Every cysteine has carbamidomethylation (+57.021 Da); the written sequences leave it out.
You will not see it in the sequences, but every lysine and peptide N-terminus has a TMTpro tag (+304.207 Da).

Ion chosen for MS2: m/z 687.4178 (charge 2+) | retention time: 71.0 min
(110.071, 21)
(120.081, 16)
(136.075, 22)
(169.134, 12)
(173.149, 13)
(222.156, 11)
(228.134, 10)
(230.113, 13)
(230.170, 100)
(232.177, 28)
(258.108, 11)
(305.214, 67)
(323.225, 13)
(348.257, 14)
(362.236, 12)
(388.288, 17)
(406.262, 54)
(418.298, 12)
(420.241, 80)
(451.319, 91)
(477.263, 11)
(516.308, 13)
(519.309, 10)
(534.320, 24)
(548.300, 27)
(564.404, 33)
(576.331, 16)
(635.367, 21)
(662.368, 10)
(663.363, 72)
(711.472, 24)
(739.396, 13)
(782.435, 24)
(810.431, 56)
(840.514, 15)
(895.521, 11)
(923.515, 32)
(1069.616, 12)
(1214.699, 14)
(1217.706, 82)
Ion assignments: {"451.319": "y1", "564.404": "y2", "711.472": "y3", "420.241": "b1", "477.263": "b2", "663.363": "b4", "810.431": "b5", "923.515": "b6", "635.367": "a4", "782.435": "a5", "895.521": "a6", "120.081": "immonium F", "305.214": "tag ion"}
Call: DGSVFLK
Confidence: high
Next best: DGSVFIK, very low
Modified residues: only the fixed ones; Precursor error: -0.1 ppm; Cleavages seen: 5 of 6; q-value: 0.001

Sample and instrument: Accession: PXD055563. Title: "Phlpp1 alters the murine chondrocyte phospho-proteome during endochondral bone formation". The sample under study is from Mus musculus. Sample conditions: material: chondrocytes; extract: total protein (unenriched); fraction: 07. Proteins were proteolysed with trypsin. Run on Orbitrap Fusion Lumos.